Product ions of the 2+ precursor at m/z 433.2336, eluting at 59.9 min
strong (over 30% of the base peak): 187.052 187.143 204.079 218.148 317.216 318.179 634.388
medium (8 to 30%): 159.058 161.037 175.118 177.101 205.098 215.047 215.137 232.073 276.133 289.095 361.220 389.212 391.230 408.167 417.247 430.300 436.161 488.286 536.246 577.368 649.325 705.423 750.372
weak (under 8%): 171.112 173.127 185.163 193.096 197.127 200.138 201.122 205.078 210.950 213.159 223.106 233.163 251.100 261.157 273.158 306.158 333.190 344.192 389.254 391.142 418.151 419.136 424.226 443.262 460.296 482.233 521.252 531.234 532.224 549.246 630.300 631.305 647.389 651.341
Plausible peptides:
1. C[+57.0215]AGFLVAK, confident, 99%
Modified residues: carbamidomethylation on C1
Cleavages seen: 6 of 7
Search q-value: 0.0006
Precursor neutral mass: 864.453 Da
Residues the ladder does not order: A7-K8
Fragment matches:
mz,ion
171.112,internal VA
177.101,internal GF-CO
185.163,internal LV-CO
200.138,y2-H2O
201.122,y2-NH3
204.079,a2
205.098,internal GF
213.159,internal LV
218.148,y2
232.073,b2
233.163,internal FL-CO
261.157,internal FL
276.133,internal AGF
289.095,b3
317.216,y3
318.179,internal GFL
408.167,a4
417.247,internal GFLV
418.151,b4-H2O
424.226,parent-H2O(2+)
430.300,y4
436.161,b4
521.252,a5
531.234,b5-H2O
549.246,b5
577.368,y5
630.300,b6-H2O
634.388,y6
705.423,y7

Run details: The protein sample was treated with trypsin for digestion. Instrument | Q Exactive.